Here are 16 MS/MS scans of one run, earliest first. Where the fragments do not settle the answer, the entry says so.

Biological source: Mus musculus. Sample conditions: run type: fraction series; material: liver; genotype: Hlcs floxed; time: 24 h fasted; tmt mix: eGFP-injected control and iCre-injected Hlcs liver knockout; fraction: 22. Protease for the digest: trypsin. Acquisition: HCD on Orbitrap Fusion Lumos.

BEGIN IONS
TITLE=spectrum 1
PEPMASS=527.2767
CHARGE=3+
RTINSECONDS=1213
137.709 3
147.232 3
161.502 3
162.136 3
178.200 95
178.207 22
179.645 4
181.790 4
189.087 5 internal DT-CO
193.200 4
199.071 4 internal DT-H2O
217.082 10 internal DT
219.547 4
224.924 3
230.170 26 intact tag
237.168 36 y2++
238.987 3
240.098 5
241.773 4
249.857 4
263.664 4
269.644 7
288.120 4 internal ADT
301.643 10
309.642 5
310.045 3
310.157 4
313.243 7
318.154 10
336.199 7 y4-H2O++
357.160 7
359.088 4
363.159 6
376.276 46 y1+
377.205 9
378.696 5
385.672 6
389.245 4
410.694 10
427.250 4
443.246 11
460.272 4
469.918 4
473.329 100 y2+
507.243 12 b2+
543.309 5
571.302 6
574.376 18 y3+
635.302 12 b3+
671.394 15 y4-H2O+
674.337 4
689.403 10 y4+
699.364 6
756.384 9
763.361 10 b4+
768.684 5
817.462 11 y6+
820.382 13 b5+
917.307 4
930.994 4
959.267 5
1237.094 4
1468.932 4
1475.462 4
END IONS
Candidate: [+229.1629]-M[+31.9898]NQQGADTPK[+229.1629]
Chance of being right: 0.90
Monoisotopic mass: 1578.8078 Da
Bonds covered: 8 of 9
Measured neutral mass: 1578.808 Da
Order not shown by the fragments: M1-N2

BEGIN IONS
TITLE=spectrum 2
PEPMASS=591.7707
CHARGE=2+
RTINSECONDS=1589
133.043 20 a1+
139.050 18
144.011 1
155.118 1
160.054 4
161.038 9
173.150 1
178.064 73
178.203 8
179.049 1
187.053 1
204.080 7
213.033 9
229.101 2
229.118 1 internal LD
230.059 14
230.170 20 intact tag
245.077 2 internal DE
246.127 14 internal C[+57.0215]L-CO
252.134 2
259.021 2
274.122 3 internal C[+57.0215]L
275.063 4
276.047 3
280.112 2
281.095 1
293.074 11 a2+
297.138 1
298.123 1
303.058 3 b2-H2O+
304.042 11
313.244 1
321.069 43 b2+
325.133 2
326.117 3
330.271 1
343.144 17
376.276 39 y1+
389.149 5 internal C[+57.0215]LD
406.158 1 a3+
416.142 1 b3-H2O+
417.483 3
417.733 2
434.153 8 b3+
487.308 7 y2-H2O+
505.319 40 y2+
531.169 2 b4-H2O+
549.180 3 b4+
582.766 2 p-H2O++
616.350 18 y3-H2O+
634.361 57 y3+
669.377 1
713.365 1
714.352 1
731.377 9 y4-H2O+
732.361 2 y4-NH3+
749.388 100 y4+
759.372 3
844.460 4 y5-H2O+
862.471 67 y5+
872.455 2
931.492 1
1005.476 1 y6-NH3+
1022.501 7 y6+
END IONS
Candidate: C[+57.0215]C[+57.0215]LDEEK[+229.1629]
Chance of being right: 0.99
Monoisotopic mass: 1181.5260 Da
Bonds covered: 6 of 6
Measured neutral mass: 1181.527 Da
Order not shown by the fragments: none

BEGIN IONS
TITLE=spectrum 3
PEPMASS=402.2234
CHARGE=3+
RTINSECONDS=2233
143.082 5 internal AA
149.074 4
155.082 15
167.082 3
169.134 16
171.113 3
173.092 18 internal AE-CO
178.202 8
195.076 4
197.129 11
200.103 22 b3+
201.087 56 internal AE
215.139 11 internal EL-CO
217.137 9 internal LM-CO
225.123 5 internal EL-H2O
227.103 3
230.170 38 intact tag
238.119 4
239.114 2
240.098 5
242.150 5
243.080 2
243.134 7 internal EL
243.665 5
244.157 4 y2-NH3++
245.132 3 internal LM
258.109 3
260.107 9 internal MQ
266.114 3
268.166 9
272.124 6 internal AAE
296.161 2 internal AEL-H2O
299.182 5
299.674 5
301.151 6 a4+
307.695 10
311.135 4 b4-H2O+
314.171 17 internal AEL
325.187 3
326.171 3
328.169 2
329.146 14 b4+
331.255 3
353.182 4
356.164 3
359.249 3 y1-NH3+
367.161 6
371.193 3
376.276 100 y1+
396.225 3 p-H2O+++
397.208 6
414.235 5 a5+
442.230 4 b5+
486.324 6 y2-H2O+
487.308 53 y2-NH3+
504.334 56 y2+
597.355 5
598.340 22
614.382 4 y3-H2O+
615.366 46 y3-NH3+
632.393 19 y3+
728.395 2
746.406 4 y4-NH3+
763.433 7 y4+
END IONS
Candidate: GAAELMQQK[+229.1629]
Chance of being right: 0.99
Monoisotopic mass: 1203.6484 Da
Bonds covered: 6 of 8
Measured neutral mass: 1203.648 Da
Order not shown by the fragments: G1-A3

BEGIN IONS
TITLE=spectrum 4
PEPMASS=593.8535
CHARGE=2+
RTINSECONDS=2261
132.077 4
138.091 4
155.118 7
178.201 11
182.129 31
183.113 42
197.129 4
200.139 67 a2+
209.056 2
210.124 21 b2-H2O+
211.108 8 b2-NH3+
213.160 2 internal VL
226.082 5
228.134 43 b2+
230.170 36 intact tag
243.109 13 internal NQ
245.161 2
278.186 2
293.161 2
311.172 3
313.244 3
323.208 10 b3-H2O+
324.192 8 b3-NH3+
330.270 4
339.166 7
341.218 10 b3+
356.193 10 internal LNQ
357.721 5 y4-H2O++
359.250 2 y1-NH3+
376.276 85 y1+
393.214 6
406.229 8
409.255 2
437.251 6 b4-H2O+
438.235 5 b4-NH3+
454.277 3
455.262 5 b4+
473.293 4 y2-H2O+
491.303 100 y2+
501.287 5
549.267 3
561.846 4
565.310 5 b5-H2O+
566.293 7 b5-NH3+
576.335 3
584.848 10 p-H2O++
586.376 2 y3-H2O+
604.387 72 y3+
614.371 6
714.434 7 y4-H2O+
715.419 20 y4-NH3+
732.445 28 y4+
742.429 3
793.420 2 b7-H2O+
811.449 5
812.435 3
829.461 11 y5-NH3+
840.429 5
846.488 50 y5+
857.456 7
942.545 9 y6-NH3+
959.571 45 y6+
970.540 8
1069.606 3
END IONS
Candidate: QVLNQIDK[+229.1629]
Chance of being right: 0.99
Monoisotopic mass: 1185.6920 Da
Bonds covered: 6 of 7
Measured neutral mass: 1185.692 Da
Order not shown by the fragments: Q1-V2

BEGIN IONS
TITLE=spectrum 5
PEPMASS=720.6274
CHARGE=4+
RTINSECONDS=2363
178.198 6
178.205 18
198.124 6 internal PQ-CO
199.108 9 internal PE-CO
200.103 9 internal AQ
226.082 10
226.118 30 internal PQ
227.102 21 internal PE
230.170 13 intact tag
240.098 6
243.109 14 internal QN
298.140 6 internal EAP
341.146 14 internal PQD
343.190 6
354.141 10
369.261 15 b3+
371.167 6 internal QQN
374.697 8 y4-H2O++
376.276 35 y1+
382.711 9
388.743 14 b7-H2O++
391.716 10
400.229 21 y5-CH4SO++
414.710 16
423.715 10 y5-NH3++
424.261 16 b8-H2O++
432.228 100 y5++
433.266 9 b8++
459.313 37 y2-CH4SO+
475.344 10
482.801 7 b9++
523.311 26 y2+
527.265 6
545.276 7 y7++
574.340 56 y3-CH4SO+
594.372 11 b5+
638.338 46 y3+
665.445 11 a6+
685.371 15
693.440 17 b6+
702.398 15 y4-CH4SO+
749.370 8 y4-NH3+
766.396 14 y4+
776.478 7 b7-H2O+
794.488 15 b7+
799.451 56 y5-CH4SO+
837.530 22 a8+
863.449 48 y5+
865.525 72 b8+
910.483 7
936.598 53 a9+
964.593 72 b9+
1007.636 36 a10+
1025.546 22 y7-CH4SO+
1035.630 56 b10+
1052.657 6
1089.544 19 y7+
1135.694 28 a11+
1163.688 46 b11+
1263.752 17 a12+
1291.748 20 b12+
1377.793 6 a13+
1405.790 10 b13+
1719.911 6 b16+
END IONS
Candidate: VLRPQVTAVAQQNQGEAPEPQDM[+15.9949]K[+229.1629]
Chance of being right: 0.99
Monoisotopic mass: 2878.4810 Da
Bonds covered: 17 of 23
Measured neutral mass: 2878.480 Da
Order not shown by the fragments: V1-R3, P4-Q5, Q14-E16, P18-E19

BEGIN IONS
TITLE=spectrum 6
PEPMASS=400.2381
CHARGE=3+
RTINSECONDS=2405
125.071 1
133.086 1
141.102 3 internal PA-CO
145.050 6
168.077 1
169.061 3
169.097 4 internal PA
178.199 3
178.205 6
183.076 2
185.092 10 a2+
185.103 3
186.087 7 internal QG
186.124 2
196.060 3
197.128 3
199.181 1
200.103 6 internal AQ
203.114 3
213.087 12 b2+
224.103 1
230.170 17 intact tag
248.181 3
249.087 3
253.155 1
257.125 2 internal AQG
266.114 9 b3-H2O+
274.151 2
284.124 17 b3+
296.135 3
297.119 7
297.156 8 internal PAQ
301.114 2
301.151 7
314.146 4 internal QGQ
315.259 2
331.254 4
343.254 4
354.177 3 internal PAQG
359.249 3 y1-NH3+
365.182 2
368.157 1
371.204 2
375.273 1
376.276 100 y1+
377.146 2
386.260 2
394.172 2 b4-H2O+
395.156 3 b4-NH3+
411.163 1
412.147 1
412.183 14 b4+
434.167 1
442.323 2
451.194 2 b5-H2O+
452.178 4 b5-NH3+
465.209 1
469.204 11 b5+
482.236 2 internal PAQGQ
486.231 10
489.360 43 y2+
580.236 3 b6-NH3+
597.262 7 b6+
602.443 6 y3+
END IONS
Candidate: DPAQGQLLK[+229.1629]
Chance of being right: 0.99
Monoisotopic mass: 1197.6920 Da
Bonds covered: 7 of 8
Measured neutral mass: 1197.692 Da
Order not shown by the fragments: D1-P2

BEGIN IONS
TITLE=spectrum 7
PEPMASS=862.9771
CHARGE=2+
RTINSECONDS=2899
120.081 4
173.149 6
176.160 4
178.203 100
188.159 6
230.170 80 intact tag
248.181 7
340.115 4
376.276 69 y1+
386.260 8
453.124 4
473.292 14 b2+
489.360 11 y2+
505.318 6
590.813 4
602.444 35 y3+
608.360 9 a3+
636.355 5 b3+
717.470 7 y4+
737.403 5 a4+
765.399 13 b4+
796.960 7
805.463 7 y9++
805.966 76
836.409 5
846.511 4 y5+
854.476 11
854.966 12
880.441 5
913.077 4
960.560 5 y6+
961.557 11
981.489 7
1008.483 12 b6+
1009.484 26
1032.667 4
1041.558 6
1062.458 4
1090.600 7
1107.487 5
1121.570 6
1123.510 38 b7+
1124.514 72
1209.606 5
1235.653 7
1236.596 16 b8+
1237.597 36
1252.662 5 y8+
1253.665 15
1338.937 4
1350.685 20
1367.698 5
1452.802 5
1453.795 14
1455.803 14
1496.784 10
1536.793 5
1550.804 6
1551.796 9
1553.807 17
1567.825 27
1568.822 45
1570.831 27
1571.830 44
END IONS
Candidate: DK[+229.1629]YENEDLIK[+229.1629]
Chance of being right: 0.99
Monoisotopic mass: 1723.9398 Da
Bonds covered: 9 of 9
Measured neutral mass: 1723.940 Da
Order not shown by the fragments: none

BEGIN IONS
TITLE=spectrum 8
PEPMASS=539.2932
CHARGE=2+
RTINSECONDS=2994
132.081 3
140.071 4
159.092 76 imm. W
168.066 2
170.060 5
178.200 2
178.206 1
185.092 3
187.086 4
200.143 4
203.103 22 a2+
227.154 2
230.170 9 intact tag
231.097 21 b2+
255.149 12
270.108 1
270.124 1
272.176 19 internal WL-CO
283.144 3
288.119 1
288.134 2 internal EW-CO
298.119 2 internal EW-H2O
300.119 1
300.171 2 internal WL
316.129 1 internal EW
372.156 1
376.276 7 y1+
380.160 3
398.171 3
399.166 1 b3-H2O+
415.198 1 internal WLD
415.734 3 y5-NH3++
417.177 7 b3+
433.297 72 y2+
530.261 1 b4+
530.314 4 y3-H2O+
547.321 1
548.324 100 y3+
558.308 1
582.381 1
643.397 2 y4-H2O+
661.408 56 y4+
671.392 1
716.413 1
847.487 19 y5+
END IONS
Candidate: TEWLDGK[+229.1629]
Chance of being right: 0.98
Monoisotopic mass: 1076.5705 Da
Bonds covered: 5 of 6
Measured neutral mass: 1076.572 Da
Order not shown by the fragments: T1-E2

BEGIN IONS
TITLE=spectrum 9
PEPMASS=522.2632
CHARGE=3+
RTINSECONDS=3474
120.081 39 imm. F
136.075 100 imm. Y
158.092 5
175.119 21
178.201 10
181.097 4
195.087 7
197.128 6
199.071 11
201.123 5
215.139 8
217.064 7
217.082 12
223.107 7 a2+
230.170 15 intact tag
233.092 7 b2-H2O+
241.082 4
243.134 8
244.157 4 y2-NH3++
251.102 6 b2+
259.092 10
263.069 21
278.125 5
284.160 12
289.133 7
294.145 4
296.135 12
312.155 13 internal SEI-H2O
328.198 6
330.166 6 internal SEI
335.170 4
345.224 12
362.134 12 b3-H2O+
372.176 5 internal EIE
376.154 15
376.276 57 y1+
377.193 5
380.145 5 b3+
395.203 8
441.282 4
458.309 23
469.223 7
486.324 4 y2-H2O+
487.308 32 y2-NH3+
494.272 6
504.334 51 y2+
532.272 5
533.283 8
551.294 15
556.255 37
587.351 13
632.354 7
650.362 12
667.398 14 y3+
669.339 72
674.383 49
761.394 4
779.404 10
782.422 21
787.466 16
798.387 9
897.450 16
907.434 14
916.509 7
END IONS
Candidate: YSEIEEFYQK[+229.1629]
Chance of being right: 0.99
Monoisotopic mass: 1563.7660 Da
Bonds covered: 5 of 9
Measured neutral mass: 1563.768 Da
Order not shown by the fragments: Y1-S2, I4-F7

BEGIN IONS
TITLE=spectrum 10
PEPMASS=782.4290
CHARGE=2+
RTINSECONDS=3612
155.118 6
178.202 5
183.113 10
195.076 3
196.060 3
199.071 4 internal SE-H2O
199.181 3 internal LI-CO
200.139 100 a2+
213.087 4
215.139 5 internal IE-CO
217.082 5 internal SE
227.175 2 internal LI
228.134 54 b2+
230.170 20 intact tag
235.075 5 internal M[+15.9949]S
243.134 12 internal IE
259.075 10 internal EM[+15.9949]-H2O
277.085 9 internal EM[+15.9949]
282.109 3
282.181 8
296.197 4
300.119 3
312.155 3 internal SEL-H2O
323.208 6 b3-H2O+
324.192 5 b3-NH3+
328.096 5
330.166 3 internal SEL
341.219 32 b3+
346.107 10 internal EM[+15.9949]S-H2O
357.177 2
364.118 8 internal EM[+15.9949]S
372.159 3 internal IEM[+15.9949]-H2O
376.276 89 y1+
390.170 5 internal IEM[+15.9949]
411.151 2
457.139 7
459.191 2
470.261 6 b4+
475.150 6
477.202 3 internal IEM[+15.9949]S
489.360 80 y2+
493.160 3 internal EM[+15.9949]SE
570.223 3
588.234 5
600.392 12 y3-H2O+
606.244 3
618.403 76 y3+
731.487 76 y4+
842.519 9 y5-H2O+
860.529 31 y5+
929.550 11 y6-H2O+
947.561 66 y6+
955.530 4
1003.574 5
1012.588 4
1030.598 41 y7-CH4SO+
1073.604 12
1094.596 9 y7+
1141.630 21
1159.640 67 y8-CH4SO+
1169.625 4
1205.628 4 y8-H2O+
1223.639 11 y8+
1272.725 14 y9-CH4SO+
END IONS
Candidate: NLIEM[+15.9949]SELEIK[+229.1629]
Chance of being right: 0.99
Monoisotopic mass: 1562.8429 Da
Bonds covered: 9 of 10
Measured neutral mass: 1562.843 Da
Order not shown by the fragments: N1-L2

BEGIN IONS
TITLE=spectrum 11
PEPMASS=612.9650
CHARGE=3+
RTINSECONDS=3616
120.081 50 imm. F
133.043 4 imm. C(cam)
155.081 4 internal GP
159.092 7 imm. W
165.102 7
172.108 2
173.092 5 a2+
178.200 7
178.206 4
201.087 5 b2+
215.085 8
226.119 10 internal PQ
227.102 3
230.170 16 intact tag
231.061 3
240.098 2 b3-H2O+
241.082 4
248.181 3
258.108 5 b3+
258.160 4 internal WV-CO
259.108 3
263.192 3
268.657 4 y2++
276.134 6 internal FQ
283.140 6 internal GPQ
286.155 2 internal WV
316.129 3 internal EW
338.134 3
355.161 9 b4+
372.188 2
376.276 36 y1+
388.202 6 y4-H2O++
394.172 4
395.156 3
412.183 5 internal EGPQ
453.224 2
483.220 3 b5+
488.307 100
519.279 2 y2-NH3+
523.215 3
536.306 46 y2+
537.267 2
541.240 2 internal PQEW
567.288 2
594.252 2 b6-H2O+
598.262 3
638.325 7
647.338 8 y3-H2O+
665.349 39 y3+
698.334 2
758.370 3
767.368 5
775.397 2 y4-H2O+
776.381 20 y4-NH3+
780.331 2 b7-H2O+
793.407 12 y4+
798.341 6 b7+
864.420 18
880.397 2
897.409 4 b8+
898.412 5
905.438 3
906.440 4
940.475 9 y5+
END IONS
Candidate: AEGPQEWVFQEC[+57.0215]K[+229.1629]
Chance of being right: 0.99
Monoisotopic mass: 1835.8715 Da
Bonds covered: 10 of 12
Measured neutral mass: 1835.873 Da
Order not shown by the fragments: A1-E2, E6-W7

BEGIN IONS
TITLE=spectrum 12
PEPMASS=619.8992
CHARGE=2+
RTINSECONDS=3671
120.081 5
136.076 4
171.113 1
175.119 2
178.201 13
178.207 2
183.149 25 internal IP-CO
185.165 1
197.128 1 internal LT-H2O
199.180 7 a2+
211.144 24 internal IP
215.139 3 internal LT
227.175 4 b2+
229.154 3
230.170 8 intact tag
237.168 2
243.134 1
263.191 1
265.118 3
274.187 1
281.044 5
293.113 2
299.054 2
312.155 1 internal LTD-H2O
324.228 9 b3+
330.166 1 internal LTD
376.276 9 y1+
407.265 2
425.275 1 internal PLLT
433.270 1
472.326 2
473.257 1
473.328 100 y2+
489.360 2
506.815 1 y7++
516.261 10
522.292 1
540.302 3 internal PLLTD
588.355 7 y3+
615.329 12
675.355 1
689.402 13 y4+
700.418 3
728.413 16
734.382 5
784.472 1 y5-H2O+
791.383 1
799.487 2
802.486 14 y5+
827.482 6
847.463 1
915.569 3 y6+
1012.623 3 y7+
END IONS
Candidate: IIPLLTDPK[+229.1629]
Chance of being right: 0.99
Monoisotopic mass: 1237.7849 Da
Bonds covered: 7 of 8
Measured neutral mass: 1237.784 Da
Order not shown by the fragments: none

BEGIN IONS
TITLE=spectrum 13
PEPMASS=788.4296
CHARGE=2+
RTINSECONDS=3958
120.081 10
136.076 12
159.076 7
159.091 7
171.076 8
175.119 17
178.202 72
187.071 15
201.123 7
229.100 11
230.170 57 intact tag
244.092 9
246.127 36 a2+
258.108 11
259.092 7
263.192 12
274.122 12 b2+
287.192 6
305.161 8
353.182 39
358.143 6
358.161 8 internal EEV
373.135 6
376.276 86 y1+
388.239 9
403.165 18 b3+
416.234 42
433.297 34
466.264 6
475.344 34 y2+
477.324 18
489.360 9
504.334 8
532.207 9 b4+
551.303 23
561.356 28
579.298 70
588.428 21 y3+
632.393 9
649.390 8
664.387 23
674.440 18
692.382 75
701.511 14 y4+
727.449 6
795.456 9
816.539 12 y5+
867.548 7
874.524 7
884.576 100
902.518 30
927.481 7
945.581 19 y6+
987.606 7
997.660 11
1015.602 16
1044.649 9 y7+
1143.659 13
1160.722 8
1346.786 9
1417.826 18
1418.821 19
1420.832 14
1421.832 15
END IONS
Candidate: C[+57.0215]LEEVEDLIVK[+229.1629]
Chance of being right: 0.99
Monoisotopic mass: 1574.8429 Da
Bonds covered: 9 of 10
Measured neutral mass: 1574.845 Da
Order not shown by the fragments: C1-L2

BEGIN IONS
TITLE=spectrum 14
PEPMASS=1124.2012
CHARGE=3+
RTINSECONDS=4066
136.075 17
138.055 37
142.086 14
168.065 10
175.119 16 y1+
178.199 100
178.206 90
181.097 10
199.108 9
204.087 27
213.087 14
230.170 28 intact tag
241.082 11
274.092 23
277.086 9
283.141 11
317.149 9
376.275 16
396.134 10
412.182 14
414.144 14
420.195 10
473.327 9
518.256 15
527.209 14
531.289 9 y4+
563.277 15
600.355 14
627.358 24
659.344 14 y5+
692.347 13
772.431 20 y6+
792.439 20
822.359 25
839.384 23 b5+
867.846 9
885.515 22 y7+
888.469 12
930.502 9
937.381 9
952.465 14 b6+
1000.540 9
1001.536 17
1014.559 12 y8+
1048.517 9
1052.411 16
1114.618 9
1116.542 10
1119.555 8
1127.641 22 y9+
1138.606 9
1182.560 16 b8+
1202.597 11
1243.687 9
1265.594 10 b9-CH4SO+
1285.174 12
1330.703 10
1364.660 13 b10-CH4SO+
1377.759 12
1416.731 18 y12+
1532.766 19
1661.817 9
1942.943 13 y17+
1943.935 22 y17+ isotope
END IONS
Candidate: [+229.1629]-VMSEM[+31.9898]LTEM[+15.9949]VPGQEDSSDLELLQELNR
Chance of being right: 0.20
Close rivals: [+229.1629]-VM[+31.9898]SEMLTEM[+15.9949]VPGQEDSSDLELLQELNR 0.15
Measured neutral mass: 3369.582 Da

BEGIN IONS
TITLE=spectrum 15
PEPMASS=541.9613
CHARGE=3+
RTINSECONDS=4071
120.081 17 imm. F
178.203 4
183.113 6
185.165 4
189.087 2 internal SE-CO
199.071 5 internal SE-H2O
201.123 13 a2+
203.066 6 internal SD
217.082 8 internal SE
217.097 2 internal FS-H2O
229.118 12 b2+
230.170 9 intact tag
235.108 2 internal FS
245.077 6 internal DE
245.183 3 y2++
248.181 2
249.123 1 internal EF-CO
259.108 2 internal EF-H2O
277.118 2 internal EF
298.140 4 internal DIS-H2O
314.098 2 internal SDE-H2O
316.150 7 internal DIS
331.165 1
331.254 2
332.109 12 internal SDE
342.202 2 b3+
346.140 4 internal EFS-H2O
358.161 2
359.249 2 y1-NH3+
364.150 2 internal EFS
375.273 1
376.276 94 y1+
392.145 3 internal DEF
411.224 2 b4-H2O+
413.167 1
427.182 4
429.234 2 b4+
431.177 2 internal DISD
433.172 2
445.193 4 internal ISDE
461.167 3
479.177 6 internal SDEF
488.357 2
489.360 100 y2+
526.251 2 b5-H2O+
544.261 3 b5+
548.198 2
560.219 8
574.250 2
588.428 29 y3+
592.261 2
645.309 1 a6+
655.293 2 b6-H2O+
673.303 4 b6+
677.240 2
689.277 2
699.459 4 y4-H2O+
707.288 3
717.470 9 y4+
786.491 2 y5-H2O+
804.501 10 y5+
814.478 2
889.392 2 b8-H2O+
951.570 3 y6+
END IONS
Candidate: LDISDEFSEVIK[+229.1629]
Chance of being right: 0.99
Monoisotopic mass: 1622.8606 Da
Bonds covered: 10 of 11
Measured neutral mass: 1622.862 Da
Order not shown by the fragments: L1-D2

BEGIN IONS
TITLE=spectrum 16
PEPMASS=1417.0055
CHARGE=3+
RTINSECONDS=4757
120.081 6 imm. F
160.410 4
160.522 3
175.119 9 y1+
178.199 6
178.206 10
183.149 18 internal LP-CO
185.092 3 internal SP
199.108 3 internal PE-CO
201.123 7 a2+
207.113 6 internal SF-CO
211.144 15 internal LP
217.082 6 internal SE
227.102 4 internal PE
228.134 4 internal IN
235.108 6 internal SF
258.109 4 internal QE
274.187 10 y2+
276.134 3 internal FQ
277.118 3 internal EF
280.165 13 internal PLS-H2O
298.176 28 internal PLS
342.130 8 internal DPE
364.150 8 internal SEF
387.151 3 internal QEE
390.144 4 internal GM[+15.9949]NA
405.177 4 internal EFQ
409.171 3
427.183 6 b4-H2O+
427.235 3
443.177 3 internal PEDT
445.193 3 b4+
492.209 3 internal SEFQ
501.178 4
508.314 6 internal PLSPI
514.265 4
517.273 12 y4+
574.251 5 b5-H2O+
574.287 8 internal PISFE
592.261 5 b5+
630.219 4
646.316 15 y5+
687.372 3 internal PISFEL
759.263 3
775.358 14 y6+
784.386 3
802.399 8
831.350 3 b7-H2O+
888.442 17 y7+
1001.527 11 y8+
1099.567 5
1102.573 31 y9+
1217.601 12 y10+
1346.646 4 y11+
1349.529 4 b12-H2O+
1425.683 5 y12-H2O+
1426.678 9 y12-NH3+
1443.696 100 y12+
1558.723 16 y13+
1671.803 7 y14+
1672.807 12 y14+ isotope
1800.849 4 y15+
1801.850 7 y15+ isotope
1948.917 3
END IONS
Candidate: EVSEFQEEGM[+15.9949]NAINLPLSPISFELDPEDTLLEENEVR
Chance of being right: 0.90
Monoisotopic mass: 4247.9944 Da
Bonds covered: 16 of 36
Measured neutral mass: 4247.995 Da
Order not shown by the fragments: E1-E4, Q6-F22, N34-E35